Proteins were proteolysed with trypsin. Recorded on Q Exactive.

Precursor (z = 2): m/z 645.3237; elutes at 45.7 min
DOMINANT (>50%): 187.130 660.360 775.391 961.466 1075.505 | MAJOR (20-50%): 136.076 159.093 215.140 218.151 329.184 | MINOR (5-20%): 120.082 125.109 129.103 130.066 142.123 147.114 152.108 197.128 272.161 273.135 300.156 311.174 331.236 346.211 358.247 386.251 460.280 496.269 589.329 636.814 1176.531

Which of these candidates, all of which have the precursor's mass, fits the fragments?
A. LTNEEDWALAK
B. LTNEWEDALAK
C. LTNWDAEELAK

C, sequence LTNWDAEELAK.

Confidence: 99%
Annotated peaks:
- y1-H2O, 129.103
- y1, 147.114
- immonium W, 159.093
- b2-H2O, 197.128
- b2, 215.140
- y2, 218.151
- b3-H2O, 311.174
- b3, 329.184
- y3, 331.236
- y4, 460.280
- y5, 589.329
- parent-NH3 2+, 636.814
- y6, 660.360
- y7, 775.391
- y8, 961.466
- y9, 1075.505